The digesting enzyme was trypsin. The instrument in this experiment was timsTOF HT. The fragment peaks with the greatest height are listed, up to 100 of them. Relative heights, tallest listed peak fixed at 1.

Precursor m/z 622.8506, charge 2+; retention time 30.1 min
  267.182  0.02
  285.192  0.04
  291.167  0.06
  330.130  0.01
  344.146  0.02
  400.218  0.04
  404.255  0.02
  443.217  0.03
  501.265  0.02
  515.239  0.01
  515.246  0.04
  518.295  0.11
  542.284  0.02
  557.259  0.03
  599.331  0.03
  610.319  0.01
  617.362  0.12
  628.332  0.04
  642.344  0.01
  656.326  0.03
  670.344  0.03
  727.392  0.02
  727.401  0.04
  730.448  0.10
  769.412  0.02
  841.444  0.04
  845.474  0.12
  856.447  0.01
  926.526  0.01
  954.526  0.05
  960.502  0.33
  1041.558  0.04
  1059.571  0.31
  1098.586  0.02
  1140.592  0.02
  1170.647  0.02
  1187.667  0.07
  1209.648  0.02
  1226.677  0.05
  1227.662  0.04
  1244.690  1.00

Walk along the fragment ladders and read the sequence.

The precursor appears at m/z 622.8506 with charge 2+; its neutral mass is 1243.687 Da.

In the y series, reading runs from the C-terminus and begins at water plus a proton (19.018):
y ion 291.167: +272.149 = a gap, not read here
y ion 404.255: +113.088 = L/I
y ion 518.295: +114.040 = N
y ion 617.362: +99.067 = V
y ion 730.448: +113.086 = L/I
y ion 845.474: +115.026 = D
y ion 960.502: +115.028 = D
y ion 1059.571: +99.069 = V
y ion 1187.667: +128.096 = K
Remaining mass between the last y ion and MH+: 57.03 = G

The b ions, taken from the N-terminus, build up from a proton (1.007):
b ion 285.192: +284.185 = a mass that would fit K + R
b ion 400.218: +115.026 = D
b ion 515.246: +115.028 = D
b ion 628.332: +113.086 = L/I
b ion 727.401: +99.069 = V
b ion 841.444: +114.043 = N
b ion 954.526: +113.082 = L/I
b ion 1041.558: +87.032 = S
b ion 1098.586: +57.028 = G
Subtracting water and the last b ion from MH+: 128.10 = K

Peptide matched to the spectrum: GKVDDLVNISGK, computed mass 1243.677 Da. The mass differences alone cannot distinguish L from I.

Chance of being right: 99%
Assigned peaks:
  267.182 b3-H2O
  285.192 b3
  291.167 y3
  330.130 int. VDD
  344.146 int. DDL
  400.218 b4
  404.255 y4
  443.217 int. VDDL
  501.265 y5-NH3
  515.246 b5
  518.295 y5
  610.319 b6-H2O
  617.362 y6
  628.332 b6
  727.401 b7
  730.448 y7
  841.444 b8
  845.474 y8
  954.526 b9
  960.502 y9
  1041.558 b10
  1059.571 y10
  1098.586 b11
  1170.647 y11-NH3
  1187.667 y11
  1244.690 p